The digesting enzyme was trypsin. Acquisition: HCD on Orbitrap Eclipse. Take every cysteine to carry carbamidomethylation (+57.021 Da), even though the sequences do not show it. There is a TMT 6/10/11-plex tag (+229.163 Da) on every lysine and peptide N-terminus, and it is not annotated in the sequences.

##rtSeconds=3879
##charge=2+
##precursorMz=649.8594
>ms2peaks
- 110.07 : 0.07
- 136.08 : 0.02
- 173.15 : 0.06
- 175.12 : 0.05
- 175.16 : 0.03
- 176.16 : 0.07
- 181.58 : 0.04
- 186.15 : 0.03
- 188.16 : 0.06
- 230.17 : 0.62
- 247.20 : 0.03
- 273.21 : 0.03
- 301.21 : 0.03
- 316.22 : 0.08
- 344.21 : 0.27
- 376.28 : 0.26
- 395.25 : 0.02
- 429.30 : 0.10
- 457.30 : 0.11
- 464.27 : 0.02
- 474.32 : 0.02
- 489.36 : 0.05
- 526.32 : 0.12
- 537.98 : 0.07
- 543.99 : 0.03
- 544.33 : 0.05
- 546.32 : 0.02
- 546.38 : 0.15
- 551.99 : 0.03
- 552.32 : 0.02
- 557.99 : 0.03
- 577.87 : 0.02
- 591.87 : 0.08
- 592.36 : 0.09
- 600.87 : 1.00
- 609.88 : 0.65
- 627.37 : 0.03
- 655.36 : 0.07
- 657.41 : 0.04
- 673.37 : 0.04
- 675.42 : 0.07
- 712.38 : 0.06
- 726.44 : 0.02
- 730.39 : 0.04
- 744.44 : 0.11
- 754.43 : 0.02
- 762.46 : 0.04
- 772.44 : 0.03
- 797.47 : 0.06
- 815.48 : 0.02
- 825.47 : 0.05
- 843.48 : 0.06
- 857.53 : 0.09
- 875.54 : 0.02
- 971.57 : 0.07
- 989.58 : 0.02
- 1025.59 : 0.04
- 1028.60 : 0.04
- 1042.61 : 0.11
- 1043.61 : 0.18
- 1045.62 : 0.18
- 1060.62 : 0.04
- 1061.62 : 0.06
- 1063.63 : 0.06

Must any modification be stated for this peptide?
Yes. Modification list: phosphorylation on S3.

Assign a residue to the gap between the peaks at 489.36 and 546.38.
Observed difference: 57.02. Matching residue: glycine (G). Residue mass: 57.02.

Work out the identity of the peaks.
p-H3PO4^2 at 600.87; tag ion at 230.17; b1 at 344.21; y1 at 376.28; y3 at 546.38; b3-H3PO4 at 526.32; b2 at 457.30; y5-H3PO4 at 744.44; a2 at 429.30; y6-H3PO4 at 857.53; a1 at 316.22; b4-H3PO4 at 655.36; y4 at 675.42; b5-H3PO4 at 712.38; y2 at 489.36; b6-H3PO4 at 825.47; y4-H2O at 657.41

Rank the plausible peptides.
#1 NLS[Phospho]EGIK (prob. 99%)

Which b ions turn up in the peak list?
b1 and b2.

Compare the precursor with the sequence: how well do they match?
The expected m/z is 649.8597, making the error -0.5 ppm.

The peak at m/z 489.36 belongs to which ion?
m/z 489.36 corresponds to y2, i.e. the last 2 residues (IK), charge 1+.

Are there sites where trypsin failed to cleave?
Count: 0.